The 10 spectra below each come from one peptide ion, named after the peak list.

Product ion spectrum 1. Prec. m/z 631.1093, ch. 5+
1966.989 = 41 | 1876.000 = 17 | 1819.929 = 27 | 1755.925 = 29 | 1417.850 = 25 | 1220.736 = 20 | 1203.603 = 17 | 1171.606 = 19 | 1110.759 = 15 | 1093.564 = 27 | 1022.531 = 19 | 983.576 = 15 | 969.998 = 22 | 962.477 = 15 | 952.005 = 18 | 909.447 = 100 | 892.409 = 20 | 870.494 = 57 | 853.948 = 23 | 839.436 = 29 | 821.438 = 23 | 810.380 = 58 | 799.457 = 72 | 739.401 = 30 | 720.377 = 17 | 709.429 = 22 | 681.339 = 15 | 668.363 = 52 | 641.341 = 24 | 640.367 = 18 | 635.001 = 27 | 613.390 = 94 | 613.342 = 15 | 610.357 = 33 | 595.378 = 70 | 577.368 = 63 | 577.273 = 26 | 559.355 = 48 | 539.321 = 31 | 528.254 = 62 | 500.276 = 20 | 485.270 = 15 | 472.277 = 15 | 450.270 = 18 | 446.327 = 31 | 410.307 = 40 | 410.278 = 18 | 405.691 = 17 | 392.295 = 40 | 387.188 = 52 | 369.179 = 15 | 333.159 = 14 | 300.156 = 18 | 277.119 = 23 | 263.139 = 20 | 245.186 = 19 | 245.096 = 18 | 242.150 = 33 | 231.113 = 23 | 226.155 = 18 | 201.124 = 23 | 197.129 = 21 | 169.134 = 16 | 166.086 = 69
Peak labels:
| m/z | ion |
|---|---|
| 166.086 | y1 |
| 277.119 | y2-NH3 |
| 528.254 | b5 |
| 613.342 | a6 |
| 641.341 | b6 |
| 720.377 | b7-H2O |
| 739.401 | b13++ |
| 821.438 | b8-H2O |
| 839.436 | b8 |
| 1203.603 | b21++ |
| 1755.925 | b16-CH4SO |
| 1819.929 | b16 |
| 1966.989 | b17 |
Call: NARADLPTHVVRM(+15.99)LDNFPDNLHPM(+15.99)AQF [90%]
Modifications: oxidation on M13 and oxidation on M24; Error: -0.8 ppm; Intensity explained: 21%; Taxon: Caenorhabditis elegans; Measured neutral mass: 3150.510 Da

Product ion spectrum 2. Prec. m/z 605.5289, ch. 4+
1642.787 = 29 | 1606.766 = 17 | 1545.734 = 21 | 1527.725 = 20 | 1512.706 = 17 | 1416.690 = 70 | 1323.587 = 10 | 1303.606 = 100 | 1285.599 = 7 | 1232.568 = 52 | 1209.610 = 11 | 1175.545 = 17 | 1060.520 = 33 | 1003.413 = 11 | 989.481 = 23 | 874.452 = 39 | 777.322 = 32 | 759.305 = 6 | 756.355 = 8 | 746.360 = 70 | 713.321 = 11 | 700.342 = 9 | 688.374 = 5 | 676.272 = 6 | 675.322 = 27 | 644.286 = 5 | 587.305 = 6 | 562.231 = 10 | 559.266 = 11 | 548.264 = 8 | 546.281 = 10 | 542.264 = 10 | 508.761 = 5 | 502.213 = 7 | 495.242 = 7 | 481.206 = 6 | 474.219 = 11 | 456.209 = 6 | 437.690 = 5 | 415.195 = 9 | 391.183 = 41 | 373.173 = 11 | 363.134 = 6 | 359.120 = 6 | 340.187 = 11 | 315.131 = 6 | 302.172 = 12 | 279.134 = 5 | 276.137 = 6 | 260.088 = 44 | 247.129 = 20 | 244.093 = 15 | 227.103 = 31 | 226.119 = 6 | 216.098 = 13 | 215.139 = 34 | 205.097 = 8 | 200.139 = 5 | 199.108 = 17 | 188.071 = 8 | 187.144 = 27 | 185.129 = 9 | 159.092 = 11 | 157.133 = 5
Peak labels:
| m/z | ion |
|---|---|
| 157.133 | internal-LA-CO |
| 159.092 | imm(W) |
| 185.129 | internal-LA |
| 199.108 | internal-PE-CO |
| 200.139 | internal-KA |
| 205.097 | y1 |
| 216.098 | b2 |
| 227.103 | internal-PE |
| 244.093 | internal-AGD |
| 276.137 | internal-M(+15.99)K |
| 315.131 | internal-AGDA |
| 340.187 | internal-PEL |
| 359.120 | internal-GDAD |
| 363.134 | b3 |
| 415.195 | internal-KGND |
| 437.690 | b8++ |
| 495.242 | y8++ |
| 502.213 | b9++ |
| 546.281 | y4 |
| 548.264 | y15+++ |
| 644.286 | b6-H2O |
| 675.322 | y5 |
| 713.321 | b7-CH4SO |
| 746.360 | y6 |
| 759.305 | b7-H2O |
| 777.322 | b7 |
| 874.452 | y7 |
| 989.481 | y8 |
| 1003.413 | b9 |
| 1060.520 | y9 |
| 1175.545 | y10 |
| 1232.568 | y11 |
| 1285.599 | y12-H2O |
| 1303.606 | y12 |
| 1416.690 | y13 |
| 1527.725 | y14-H2O |
| 1545.734 | y14 |
| 1642.787 | y15 |
Call: TNM(+15.99)KGNDPELAGDADKAERANW [99%]
Modifications: oxidation on M3; Error: -0.2 ppm; Intensity explained: 68%; Taxon: Caenorhabditis elegans; Measured neutral mass: 2418.086 Da

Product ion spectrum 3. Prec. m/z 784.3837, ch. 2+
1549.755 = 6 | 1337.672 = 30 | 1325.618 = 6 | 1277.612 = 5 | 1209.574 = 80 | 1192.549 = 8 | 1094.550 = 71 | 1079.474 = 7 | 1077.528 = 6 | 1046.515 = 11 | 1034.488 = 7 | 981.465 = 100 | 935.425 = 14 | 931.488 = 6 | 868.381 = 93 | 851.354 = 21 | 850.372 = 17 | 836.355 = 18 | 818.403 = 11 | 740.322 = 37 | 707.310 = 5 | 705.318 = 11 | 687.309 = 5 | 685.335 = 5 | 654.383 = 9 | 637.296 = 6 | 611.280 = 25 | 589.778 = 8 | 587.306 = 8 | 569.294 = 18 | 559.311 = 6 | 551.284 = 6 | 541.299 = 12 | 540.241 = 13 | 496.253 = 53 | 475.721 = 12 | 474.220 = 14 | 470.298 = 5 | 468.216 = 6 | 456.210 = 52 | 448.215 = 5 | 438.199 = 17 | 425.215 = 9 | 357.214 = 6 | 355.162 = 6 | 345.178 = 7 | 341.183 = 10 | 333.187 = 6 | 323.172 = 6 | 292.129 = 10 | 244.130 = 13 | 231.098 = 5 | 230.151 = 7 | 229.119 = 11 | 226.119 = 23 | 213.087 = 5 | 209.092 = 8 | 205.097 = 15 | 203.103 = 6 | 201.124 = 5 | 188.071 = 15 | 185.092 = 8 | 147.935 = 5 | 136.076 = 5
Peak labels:
| m/z | ion |
|---|---|
| 136.076 | imm(Y) |
| 201.124 | internal-DL-CO |
| 203.103 | a2 |
| 213.087 | b2-H2O |
| 229.119 | internal-DL |
| 230.151 | internal-TK |
| 231.098 | b2 |
| 244.130 | internal-KD |
| 341.183 | b3-H2O |
| 345.178 | internal-TKD |
| 357.214 | internal-KDL |
| 425.215 | y3 |
| 456.210 | b4-H2O |
| 470.298 | internal-KDLL |
| 474.220 | b4 |
| 496.253 | y4 |
| 559.311 | a5 |
| 569.294 | b5-H2O |
| 587.306 | b5 |
| 611.280 | y5 |
| 685.335 | b12-NH3++ |
| 740.322 | y6 |
| 850.372 | y7-H2O |
| 851.354 | y7-NH3 |
| 868.381 | y7 |
| 981.465 | y8 |
| 1077.528 | y9-NH3 |
| 1094.550 | y9 |
| 1192.549 | y10-NH3 |
| 1209.574 | y10 |
| 1337.672 | y11 |
Call: ETKDLLQEDASRY [99%]
Modifications: none; Error: +0.2 ppm; Intensity explained: 71%; Taxon: Caenorhabditis elegans; Measured neutral mass: 1566.753 Da

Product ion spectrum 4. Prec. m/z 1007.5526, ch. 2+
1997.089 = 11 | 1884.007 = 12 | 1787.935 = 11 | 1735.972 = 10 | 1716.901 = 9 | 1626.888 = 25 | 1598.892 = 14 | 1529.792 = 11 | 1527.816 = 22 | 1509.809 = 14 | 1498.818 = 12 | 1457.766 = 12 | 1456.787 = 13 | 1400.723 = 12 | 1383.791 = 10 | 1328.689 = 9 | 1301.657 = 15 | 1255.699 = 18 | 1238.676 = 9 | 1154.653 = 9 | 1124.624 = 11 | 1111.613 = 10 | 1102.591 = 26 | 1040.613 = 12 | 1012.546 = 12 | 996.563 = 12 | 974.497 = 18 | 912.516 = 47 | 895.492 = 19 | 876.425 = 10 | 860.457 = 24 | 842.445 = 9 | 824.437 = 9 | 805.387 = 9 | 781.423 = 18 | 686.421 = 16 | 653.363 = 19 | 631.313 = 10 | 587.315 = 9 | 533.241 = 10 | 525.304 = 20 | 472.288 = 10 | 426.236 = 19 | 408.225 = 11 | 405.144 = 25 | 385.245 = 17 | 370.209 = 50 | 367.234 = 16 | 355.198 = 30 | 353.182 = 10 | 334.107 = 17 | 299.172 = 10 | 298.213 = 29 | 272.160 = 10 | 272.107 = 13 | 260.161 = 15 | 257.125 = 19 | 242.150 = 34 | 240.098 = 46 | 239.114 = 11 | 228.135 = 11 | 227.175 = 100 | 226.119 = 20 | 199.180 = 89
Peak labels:
| m/z | ion |
|---|---|
| 199.180 | a2 |
| 227.175 | b2 |
| 228.135 | internal-VQ |
| 242.150 | y2-H2O |
| 257.125 | internal-QQ |
| 260.161 | y2 |
| 272.160 | internal-LAS |
| 298.213 | b3 |
| 299.172 | internal-AVQ |
| 334.107 | internal-SMD |
| 355.198 | internal-KPE |
| 367.234 | b4-H2O |
| 370.209 | y3-H2O |
| 385.245 | b4 |
| 405.144 | internal-ASMD |
| 426.236 | internal-PEKA |
| 472.288 | internal-KTNK |
| 525.304 | internal-PEKAV |
| 631.313 | b6 |
| 653.363 | internal-PEKAVQ |
| 686.421 | y6 |
| 842.445 | b8-H2O |
| 860.457 | b8 |
| 895.492 | y8-NH3 |
| 912.516 | y8 |
| 974.497 | b9 |
| 1040.613 | y9 |
| 1102.591 | b10 |
| 1154.653 | y10 |
| 1238.676 | y11-NH3 |
| 1255.699 | y11 |
| 1328.689 | b12 |
| 1383.791 | y12 |
| 1456.787 | b13 |
| 1498.818 | y13 |
| 1509.809 | b14-H2O |
| 1527.816 | b14 |
| 1598.892 | a15 |
| 1626.888 | b15 |
| 1716.901 | y15 |
| 1787.935 | y16 |
| 1884.007 | y17-NH3 |
Call: ILASMDKTNKPEKAVQQL [99%]
Modifications: none; Error: -1.1 ppm; Intensity explained: 76%; Taxon: Caenorhabditis elegans; Measured neutral mass: 2013.091 Da

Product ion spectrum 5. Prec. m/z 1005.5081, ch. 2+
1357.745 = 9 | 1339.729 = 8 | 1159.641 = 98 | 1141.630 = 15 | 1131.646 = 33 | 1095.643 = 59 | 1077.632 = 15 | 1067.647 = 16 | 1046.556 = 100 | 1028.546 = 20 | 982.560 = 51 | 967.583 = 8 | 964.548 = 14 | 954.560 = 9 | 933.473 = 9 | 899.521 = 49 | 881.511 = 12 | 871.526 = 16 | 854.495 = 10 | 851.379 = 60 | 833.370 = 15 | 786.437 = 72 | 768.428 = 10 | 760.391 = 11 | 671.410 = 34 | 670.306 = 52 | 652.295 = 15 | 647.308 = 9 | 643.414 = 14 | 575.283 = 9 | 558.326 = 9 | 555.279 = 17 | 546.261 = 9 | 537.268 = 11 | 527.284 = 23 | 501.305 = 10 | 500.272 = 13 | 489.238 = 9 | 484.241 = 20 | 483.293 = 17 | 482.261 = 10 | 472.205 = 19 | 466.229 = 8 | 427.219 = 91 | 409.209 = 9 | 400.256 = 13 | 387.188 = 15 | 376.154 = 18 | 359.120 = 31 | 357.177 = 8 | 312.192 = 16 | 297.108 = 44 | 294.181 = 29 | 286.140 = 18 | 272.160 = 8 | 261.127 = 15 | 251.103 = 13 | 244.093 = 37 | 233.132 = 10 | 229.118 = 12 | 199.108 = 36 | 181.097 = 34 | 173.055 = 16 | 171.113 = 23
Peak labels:
| m/z | ion |
|---|---|
| 171.113 | internal-GL |
| 173.055 | internal-DG |
| 199.108 | b2-NH3 |
| 229.118 | internal-LD |
| 233.132 | internal-IM(+15.99)-CO |
| 244.093 | internal-DGA |
| 261.127 | internal-IM(+15.99) |
| 272.160 | internal-SAL |
| 286.140 | internal-GLD |
| 294.181 | internal-IPT-H2O |
| 297.108 | y2 |
| 312.192 | internal-IPT |
| 357.177 | internal-LDGA |
| 359.120 | internal-DGAD |
| 376.154 | internal-DIM(+15.99) |
| 387.188 | internal-TGLD |
| 400.256 | b4 |
| 427.219 | internal-PTLD |
| 483.293 | b5-H2O |
| 484.241 | internal-PTLDG |
| 489.238 | internal-LDIM(+15.99) |
| 501.305 | b5 |
| 555.279 | internal-PTLDGA |
| 558.326 | b6 |
| 643.414 | a7 |
| 671.410 | b7 |
| 768.428 | b8-H2O |
| 786.437 | b8 |
| 833.370 | y8-H2O |
| 851.379 | y8 |
| 871.526 | a9 |
| 881.511 | b9-H2O |
| 899.521 | b9 |
| 982.560 | b10-CH4SO |
| 1028.546 | b10-H2O |
| 1046.556 | b10 |
| 1095.643 | b11-CH4SO |
| 1131.646 | a11 |
| 1141.630 | b11-H2O |
| 1159.641 | b11 |
| 1339.729 | b13-H2O |
| 1357.745 | b13 |
Call: KSALTGLDIM(+15.99)IPTLDGADY [99%]
Modifications: oxidation on M10; Error: -0.5 ppm; Intensity explained: 79%; Taxon: Caenorhabditis elegans; Measured neutral mass: 2009.002 Da

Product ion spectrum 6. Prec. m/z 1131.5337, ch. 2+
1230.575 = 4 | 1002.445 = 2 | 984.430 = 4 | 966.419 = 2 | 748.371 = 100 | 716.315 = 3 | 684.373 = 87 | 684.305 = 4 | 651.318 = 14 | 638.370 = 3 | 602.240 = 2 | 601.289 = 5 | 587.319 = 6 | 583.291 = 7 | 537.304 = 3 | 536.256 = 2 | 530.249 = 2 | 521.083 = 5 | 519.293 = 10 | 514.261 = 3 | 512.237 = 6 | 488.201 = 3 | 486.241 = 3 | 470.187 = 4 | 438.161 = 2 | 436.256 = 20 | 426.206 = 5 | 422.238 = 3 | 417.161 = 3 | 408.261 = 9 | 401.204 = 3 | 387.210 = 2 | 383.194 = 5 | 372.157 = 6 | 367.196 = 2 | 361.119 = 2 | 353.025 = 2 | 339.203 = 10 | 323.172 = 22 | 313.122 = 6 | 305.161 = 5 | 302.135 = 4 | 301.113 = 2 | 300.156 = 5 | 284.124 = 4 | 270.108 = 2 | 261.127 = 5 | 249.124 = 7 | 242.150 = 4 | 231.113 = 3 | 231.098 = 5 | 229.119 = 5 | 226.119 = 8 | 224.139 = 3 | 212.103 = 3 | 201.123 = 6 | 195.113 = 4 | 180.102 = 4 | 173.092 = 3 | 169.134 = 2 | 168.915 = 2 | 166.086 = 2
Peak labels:
| m/z | ion |
|---|---|
| 166.086 | y1 |
| 201.123 | a2 |
| 229.119 | b2 |
| 249.124 | y2-CH4SO |
| 284.124 | internal-ATE-H2O |
| 300.156 | b3 |
| 301.113 | internal-DGQ |
| 302.135 | internal-ATE |
| 313.122 | y2 |
| 323.172 | internal-PPQ |
| 339.203 | internal-PQL |
| 383.194 | b4-H2O |
| 401.204 | b4 |
| 417.161 | internal-TEAD |
| 422.238 | internal-VPPQ |
| 426.206 | y3 |
| 436.256 | internal-PPQL |
| 486.241 | internal-PQLM(+15.99) |
| 512.237 | b5-H2O |
| 530.249 | b5 |
| 536.256 | y4-H2O |
| 583.291 | internal-PPQLM(+15.99) |
| 587.319 | y5-CH4SO |
| 601.289 | b6 |
| 651.318 | y5 |
| 684.373 | y6-CH4SO |
| 716.315 | b7 |
| 748.371 | y6 |
| 984.430 | b10-H2O |
| 1002.445 | b10 |
Call: DIATEADGQTNIEGVPPQLM(+15.99)F [99%]
Modifications: oxidation on M20; Error: +0.3 ppm; Intensity explained: 75%; Taxon: Caenorhabditis elegans; Measured neutral mass: 2261.053 Da

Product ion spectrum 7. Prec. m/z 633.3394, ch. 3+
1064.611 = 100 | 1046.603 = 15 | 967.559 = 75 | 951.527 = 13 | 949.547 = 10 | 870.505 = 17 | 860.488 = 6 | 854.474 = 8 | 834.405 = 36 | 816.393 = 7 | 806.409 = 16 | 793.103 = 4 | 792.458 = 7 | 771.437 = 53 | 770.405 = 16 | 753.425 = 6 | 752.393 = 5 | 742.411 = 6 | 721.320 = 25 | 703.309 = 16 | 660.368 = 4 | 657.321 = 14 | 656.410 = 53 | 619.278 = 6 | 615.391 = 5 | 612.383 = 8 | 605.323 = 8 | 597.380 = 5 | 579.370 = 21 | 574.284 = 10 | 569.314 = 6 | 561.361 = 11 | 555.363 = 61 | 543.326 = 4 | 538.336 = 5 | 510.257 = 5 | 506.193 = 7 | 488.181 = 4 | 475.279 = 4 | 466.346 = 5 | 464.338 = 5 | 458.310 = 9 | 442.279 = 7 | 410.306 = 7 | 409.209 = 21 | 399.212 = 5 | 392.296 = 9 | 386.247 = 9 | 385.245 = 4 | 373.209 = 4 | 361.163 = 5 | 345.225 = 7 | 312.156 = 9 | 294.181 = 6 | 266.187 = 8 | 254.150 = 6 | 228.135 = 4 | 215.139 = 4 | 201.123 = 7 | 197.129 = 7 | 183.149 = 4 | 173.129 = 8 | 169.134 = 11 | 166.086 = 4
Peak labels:
| m/z | ion |
|---|---|
| 169.134 | internal-PV-CO |
| 197.129 | internal-PV |
| 294.181 | internal-PPV |
| 312.156 | internal-PVD |
| 345.225 | y3 |
| 361.163 | b7++ |
| 409.209 | internal-PPVD |
| 458.310 | y4 |
| 475.279 | y9-H2O++ |
| 510.257 | internal-PPVDT |
| 538.336 | y5-NH3 |
| 555.363 | y5 |
| 574.284 | b6 |
| 656.410 | y6 |
| 657.321 | b7-CH4SO |
| 703.309 | b7-H2O |
| 721.320 | b7 |
| 753.425 | y7-H2O |
| 770.405 | b8-CH4SO |
| 771.437 | y7 |
| 806.409 | a8 |
| 816.393 | b8-H2O |
| 834.405 | b8 |
| 870.505 | y8 |
| 949.547 | y9-H2O |
| 967.559 | y9 |
| 1046.603 | y10-H2O |
| 1064.611 | y10 |
Call: SKAGTEM(+15.99)IPPVDTPIGRL [99%]
Modifications: oxidation on M7; Error: -0.8 ppm; Intensity explained: 72%; Taxon: Caenorhabditis elegans; Measured neutral mass: 1896.996 Da

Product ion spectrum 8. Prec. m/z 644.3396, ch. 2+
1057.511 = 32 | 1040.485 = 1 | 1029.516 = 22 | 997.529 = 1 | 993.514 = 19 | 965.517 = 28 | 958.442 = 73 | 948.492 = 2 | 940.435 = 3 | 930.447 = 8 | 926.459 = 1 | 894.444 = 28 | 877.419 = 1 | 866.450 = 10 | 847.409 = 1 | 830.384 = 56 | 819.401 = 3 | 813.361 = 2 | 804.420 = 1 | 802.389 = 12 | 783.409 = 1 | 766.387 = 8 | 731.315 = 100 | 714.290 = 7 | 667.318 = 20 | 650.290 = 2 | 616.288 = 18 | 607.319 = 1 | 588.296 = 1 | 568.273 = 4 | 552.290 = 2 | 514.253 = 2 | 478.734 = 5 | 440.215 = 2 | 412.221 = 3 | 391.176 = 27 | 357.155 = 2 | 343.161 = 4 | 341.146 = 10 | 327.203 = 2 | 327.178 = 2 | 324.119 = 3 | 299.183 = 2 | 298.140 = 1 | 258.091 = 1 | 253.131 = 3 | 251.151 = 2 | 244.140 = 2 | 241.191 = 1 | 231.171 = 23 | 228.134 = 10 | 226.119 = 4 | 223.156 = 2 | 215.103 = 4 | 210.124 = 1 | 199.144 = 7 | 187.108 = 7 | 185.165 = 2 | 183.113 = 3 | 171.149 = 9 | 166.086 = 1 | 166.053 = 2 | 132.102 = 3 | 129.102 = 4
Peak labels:
| m/z | ion |
|---|---|
| 132.102 | y1 |
| 171.149 | internal-VV-CO |
| 187.108 | internal-DV-CO |
| 199.144 | internal-VV |
| 215.103 | internal-DV |
| 226.119 | internal-PQ |
| 228.134 | internal-VQ |
| 231.171 | y2 |
| 244.140 | b2 |
| 327.178 | b3-CH4SO |
| 327.203 | internal-VQV |
| 341.146 | internal-PQD |
| 343.161 | internal-QDV |
| 357.155 | b6-H2O++ |
| 391.176 | b3 |
| 440.215 | internal-PQDV |
| 552.290 | b5-CH4SO |
| 568.273 | internal-PQDVQ |
| 588.296 | a5 |
| 616.288 | b5 |
| 667.318 | b6-CH4SO |
| 714.290 | b6-NH3 |
| 731.315 | b6 |
| 766.387 | b7-CH4SO |
| 802.389 | a7 |
| 813.361 | b7-NH3 |
| 830.384 | b7 |
| 894.444 | b8-CH4SO |
| 930.447 | a8 |
| 940.435 | b8-H2O |
| 958.442 | b8 |
| 993.514 | b9-CH4SO |
| 1029.516 | a9 |
| 1040.485 | b9-NH3 |
| 1057.511 | b9 |
Call: RSM(+15.99)PQDVQVVL [99%]
Modifications: oxidation on M3; Error: -0.5 ppm; Intensity explained: 85%; Measured neutral mass: 1286.665 Da

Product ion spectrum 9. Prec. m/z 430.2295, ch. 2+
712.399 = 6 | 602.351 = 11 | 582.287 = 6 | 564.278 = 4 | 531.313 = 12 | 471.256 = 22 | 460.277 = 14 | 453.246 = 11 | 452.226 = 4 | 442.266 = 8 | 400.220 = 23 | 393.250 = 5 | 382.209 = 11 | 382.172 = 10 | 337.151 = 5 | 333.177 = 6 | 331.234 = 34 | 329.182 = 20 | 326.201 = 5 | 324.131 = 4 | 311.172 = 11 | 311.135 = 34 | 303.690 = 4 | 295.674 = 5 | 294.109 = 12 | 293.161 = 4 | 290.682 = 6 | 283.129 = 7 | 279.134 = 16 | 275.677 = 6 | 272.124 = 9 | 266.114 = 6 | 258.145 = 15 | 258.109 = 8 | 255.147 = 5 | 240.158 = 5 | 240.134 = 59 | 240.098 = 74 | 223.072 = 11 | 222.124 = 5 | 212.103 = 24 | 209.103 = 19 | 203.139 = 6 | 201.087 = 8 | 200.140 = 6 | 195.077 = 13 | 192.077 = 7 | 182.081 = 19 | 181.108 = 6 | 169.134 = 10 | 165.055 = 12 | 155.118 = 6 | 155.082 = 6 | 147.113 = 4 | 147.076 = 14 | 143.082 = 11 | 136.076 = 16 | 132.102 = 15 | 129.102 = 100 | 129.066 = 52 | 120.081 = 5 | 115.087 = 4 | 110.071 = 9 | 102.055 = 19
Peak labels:
| m/z | ion |
|---|---|
| 102.055 | a1 |
| 132.102 | y1 |
| 203.139 | y2 |
| 240.098 | b2-H2O |
| 258.109 | b2 |
| 272.124 | internal-AAE |
| 311.135 | b3-H2O |
| 311.172 | internal-AEK-H2O |
| 329.182 | internal-AEK |
| 331.234 | y3 |
| 382.172 | b4-H2O |
| 400.220 | internal-AAEK |
| 442.266 | y4-H2O |
| 460.277 | y4 |
| 531.313 | y5 |
| 602.351 | y6 |
| 712.399 | y7-H2O |
Call: EQAAEKAL [99%]
Modifications: none; Error: -0.3 ppm; Intensity explained: 34%; Taxon: Caenorhabditis elegans; Measured neutral mass: 858.444 Da

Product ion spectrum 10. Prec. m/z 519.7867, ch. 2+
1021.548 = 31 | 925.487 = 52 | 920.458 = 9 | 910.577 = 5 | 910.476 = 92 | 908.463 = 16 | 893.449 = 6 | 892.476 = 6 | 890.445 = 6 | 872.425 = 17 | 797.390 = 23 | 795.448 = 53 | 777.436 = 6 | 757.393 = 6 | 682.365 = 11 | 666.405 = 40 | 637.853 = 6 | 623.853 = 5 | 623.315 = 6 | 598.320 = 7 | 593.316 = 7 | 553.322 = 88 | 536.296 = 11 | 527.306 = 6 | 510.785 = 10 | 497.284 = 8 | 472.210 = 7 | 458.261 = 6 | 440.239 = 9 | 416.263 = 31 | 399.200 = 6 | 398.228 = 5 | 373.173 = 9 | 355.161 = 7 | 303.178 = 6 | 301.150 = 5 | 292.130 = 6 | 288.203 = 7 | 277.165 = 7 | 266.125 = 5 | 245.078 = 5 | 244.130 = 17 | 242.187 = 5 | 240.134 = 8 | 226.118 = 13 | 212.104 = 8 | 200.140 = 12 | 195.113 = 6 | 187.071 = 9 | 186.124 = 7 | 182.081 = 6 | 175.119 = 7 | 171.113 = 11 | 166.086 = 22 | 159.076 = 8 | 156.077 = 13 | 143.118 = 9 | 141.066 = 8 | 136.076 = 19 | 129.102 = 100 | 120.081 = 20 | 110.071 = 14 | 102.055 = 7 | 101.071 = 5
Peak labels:
| m/z | ion |
|---|---|
| 101.071 | imm(Q) |
| 102.055 | imm(E) |
| 110.071 | imm(H) |
| 226.118 | b2-H2O |
| 244.130 | b2 |
| 245.078 | internal-DE |
| 266.125 | internal-HQ |
| 277.165 | y4++ |
| 288.203 | y2 |
| 355.161 | b3-H2O |
| 373.173 | b3 |
| 398.228 | y6++ |
| 416.263 | y3 |
| 510.785 | precursor-H2O++ |
| 536.296 | y4-NH3 |
| 553.322 | y4 |
| 623.315 | b5 |
| 666.405 | y5 |
| 777.436 | y6-H2O |
| 795.448 | y6 |
| 890.445 | b7-NH3 |
| 893.449 | y7-NH3 |
| 910.476 | y7 |
Call: KDEIHQRL [99%]
Modifications: none; Error: -2.8 ppm; Intensity explained: 46%; Measured neutral mass: 1037.559 Da

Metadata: The sample material stems from Caenorhabditis elegans. Meiotic nuclei isolated from young adults; anti-HA immunoprecipitation of SYP-4::HA, SDS-PAGE, in-gel trypsin or chymotrypsin digestion; nanoLC C18 (HSS T3) coupled to Orbitrap Fusion Lumos, positive mode, data-dependent MS/MS; Mascot search with phospho (STY). The sample was digested using chymotrypsin.